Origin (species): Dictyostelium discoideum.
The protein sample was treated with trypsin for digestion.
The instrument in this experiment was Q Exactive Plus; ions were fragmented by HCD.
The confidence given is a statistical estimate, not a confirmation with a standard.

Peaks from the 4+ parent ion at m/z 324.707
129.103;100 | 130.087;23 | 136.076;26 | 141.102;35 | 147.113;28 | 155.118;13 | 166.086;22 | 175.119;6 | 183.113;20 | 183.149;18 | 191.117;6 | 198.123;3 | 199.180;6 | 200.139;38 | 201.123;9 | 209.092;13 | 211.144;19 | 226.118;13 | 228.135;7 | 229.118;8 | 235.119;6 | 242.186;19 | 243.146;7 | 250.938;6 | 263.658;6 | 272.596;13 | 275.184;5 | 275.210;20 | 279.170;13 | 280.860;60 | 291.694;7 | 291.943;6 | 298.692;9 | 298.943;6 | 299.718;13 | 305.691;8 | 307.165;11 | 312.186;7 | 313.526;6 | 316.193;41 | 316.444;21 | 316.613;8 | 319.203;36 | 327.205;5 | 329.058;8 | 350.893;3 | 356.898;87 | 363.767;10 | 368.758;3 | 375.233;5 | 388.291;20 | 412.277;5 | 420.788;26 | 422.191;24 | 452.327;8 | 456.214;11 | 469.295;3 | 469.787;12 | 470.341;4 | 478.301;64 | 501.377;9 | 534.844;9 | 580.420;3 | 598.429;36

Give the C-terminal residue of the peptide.
Lysine, i.e. K.

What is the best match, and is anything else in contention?
NILDNKPILKK
Match probability: 99%

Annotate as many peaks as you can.
ion	m/z
y1-H2O	129.103
y1-NH3	130.087
y1	147.113
int PI-CO	183.149
a2	200.139
int LD-CO	201.123
int PI	211.144
b2	228.135
int LD	229.118
int LK	242.186
int NK	243.146
y2	275.210
y7+++	280.860
y5++	299.718
y8+++	319.203
y9+++	356.898
y6++	363.767
y3	388.291
y7-NH3++	412.277
y7++	420.788
int KPIL	452.327
y8-H2O++	469.295
y8-NH3++	469.787
y8++	478.301
y4	501.377
y9++	534.844
y5	598.429

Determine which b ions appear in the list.
b2.